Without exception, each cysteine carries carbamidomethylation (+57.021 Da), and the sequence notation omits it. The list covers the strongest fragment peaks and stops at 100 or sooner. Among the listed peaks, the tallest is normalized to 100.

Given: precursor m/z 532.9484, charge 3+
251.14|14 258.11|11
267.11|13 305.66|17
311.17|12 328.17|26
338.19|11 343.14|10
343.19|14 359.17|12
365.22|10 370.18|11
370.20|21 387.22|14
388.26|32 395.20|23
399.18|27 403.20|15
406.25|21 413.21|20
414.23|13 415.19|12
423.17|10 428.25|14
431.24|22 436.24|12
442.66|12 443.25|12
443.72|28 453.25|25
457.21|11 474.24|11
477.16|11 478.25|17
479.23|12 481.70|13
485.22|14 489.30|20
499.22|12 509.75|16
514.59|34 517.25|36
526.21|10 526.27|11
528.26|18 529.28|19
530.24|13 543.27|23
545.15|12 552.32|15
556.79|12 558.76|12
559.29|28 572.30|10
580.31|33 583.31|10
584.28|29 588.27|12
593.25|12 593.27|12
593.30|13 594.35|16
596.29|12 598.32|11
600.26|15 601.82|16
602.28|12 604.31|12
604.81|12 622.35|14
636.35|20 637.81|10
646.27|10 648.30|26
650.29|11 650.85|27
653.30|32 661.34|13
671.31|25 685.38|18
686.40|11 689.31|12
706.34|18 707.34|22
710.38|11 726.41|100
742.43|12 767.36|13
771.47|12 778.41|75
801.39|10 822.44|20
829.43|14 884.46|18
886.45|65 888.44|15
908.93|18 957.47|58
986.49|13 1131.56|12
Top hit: LYTAQELSAMTLQK
How sure: 0.90
Other candidates: n/a
Precursor mass error: +0.3 ppm
Backbone bonds with an ion: 4 of 13
Observed mass: 1595.823 Da
Order not fixed by the main ion series: L1-E6, S8-M10, L12-K14
Identified fragments:
y3	388.26
b4-H2O	431.24
y4	489.30
b5-H2O	559.29
y11-NH3^2+	601.82
b6-NH3	689.31
b6	706.34
y7	778.41
b8-H2O	888.44
y10-NH3	1131.56

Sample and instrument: In terms of species, the sample is from Flavobacterium johnsoniae. Proteolysis was carried out with trypsin. Instrument of acquisition: timsTOF Pro.